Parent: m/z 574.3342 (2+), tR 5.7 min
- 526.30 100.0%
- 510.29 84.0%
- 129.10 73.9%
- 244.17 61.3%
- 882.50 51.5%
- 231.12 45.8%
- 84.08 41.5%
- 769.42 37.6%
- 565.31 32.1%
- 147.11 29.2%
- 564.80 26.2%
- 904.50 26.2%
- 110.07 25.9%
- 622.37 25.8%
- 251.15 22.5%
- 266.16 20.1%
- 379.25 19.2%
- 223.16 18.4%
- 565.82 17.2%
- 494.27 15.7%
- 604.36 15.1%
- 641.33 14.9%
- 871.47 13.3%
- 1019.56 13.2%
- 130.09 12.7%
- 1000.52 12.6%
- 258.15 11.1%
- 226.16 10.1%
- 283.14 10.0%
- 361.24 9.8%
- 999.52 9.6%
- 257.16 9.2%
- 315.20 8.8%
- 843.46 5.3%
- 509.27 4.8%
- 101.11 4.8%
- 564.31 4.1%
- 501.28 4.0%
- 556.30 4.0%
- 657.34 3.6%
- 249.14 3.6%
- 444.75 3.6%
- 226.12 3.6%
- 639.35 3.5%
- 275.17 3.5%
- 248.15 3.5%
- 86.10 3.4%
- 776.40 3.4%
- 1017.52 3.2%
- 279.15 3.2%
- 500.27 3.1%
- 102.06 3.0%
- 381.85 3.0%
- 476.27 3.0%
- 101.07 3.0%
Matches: {"KHIKDPNAPK": "very high"}
Mods: none
Elemental formula: C51H86N16O14
Error: +2.5 ppm
Explained intensity: 78%
Bond coverage: 8 of 9
Neutral mass: 1146.654 Da
Peaks accounted for:
84.08  imm(K-NH3)
86.10  imm(L/I)
101.11  a1
110.07  imm(H)
129.10  y1-H2O
130.09  y1-NH3
147.11  y1
223.16  HI-CO internal
226.16  y2-H2O
244.17  y2
248.15  b2-H2O
249.14  b2-NH3
251.15  HI internal
266.16  b2
283.14  PNA internal
315.20  y3
361.24  b3-H2O
379.25  b3
494.27  HIKD internal
501.28  b9 2+
509.27  y5-NH3
510.29  y9 2+
526.30  y5
565.82  prec-NH3 2+
604.36  b5-H2O
622.37  b5
641.33  y6
769.42  y7
882.50  y8
904.50  b8
1019.56  y9

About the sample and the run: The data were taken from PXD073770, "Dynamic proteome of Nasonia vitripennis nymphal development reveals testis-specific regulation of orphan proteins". The sample is from Nasonia vitripennis. Digestion of the proteins employed trypsin. Acquisition instrument: Q Exactive HF.